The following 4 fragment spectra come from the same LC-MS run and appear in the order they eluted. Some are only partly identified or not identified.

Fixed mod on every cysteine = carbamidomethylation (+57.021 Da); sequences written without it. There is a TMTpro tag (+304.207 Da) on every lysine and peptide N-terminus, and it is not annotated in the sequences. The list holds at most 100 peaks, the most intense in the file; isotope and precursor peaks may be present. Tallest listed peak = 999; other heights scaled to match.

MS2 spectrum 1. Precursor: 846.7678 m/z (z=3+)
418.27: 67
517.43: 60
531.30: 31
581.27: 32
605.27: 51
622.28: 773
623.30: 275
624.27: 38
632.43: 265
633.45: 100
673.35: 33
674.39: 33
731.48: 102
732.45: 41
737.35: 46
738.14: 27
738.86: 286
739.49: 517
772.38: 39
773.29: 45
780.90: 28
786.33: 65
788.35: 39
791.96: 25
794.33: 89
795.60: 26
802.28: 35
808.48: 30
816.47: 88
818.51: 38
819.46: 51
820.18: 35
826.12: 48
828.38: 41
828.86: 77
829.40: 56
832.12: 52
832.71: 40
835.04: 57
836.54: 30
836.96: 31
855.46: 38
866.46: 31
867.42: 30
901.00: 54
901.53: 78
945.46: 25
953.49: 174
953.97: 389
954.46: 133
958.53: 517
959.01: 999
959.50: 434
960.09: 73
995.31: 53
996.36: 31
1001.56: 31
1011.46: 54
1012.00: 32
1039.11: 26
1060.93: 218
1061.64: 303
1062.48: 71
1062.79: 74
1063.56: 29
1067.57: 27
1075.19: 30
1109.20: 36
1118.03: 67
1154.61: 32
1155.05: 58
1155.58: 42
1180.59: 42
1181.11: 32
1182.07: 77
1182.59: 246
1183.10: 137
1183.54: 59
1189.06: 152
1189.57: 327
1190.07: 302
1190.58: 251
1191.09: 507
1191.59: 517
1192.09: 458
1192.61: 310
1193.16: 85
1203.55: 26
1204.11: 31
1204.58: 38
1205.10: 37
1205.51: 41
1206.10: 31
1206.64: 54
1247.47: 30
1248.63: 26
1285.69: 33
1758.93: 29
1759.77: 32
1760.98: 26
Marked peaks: no assignments
Top hit: no confident match
Precursor neutral mass: 2537.282 Da

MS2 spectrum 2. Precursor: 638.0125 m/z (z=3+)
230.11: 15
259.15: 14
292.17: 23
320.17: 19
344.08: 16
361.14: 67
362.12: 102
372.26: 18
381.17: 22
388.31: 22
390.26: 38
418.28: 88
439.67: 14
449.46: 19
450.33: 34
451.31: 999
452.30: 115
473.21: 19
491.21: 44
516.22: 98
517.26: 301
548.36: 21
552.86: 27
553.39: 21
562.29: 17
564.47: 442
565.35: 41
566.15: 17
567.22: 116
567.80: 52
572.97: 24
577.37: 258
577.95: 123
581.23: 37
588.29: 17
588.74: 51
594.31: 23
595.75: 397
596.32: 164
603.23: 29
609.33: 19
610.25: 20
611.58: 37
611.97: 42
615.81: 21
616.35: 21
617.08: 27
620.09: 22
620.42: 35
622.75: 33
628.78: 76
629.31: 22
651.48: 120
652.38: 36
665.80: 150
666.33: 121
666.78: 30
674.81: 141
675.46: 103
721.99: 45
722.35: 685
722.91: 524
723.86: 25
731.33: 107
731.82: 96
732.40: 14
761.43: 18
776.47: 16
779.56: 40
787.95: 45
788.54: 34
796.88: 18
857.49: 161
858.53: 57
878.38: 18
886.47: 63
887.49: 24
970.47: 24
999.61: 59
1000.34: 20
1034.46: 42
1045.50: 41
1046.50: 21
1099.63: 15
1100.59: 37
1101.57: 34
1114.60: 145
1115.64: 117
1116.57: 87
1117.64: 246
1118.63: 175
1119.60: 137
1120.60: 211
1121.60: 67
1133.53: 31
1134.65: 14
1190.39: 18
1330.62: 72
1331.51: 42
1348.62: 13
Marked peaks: no assignments
Top hit: unknown
Precursor neutral mass: 1911.016 Da

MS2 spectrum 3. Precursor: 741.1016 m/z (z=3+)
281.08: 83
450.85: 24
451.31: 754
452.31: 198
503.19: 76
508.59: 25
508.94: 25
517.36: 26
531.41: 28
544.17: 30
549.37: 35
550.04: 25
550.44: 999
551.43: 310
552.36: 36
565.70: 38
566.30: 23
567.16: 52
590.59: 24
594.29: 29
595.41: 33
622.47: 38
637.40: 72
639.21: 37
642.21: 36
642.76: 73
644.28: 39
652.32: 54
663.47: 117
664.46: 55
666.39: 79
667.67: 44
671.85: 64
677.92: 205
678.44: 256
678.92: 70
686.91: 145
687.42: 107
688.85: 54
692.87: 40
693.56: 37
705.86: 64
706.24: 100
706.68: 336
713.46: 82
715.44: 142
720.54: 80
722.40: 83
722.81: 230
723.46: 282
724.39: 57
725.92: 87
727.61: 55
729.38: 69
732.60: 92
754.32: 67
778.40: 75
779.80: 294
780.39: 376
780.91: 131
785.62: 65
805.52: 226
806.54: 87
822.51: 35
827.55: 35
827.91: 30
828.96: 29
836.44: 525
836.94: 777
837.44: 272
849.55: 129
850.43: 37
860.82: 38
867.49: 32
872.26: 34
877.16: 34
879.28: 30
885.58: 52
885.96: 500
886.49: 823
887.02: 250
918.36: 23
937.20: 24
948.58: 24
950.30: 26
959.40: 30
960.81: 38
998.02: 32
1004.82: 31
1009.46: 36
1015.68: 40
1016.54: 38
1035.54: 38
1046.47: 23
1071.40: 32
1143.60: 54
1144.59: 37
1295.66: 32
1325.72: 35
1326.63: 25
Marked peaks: 451.31 [y1 +K], 550.44 [y2 +V], 663.47 [y3 +I], 849.55 [y5 +AD], 805.52 [b5], 1015.68 [b7 +PI], 1143.60 [b8 +Q], 686.91 [b11++ +GTA], 722.81 [b12++ +A], 780.39 [b13++ +D], 836.94 [b14++ +I], 885.96 [b15++ +V], 677.92 [b11-H2O++], 713.46 [b12-H2O++], 452.31 [y1 13C], 551.43 [y2 13C], 664.46 [y3 13C], 806.54 [b5 13C], 850.43 [y5 13C], 1144.59 [b8 13C]
Top hit: MALNAPIQGTAADIVK
Conf.: good
Monoisotopic mass: 2220.2797 Da; Precursor neutral mass: 2220.283 Da; Order taken from the database: M1-A5, P6-I7, G9-A11

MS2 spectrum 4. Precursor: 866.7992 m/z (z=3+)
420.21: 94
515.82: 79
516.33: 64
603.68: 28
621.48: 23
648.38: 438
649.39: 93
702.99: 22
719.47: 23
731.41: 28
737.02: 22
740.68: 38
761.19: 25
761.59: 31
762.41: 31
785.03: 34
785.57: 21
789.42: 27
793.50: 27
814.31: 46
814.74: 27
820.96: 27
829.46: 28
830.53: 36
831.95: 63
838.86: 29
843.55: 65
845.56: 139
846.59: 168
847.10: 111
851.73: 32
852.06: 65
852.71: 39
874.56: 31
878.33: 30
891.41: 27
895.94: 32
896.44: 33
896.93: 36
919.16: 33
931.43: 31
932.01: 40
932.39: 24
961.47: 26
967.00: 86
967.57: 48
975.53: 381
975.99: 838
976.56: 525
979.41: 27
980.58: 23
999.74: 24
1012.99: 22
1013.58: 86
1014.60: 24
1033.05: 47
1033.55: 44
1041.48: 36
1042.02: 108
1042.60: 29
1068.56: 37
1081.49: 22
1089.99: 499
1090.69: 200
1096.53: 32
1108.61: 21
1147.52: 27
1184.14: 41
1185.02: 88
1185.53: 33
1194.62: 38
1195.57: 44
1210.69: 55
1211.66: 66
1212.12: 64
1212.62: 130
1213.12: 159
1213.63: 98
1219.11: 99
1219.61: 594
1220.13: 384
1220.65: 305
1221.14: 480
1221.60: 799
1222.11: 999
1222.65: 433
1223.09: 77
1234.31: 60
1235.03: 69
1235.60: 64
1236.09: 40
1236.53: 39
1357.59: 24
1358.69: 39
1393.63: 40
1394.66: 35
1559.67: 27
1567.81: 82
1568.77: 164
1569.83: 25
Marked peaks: no assignments
Top hit: no reliable match
Precursor neutral mass: 2597.376 Da

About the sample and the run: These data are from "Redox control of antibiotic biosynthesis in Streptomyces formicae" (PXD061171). The biological source of the sample is Streptomyces formicae. Conditions of this sample: material: whole-cell biomass; medium: SFM agar; time: 5 days growth. Enzymatic digestion was performed using trypsin. For these measurements the instrument was Orbitrap Eclipse and fragmentation was done by CID. The fragment scans are low resolution (about ±0.5 m/z).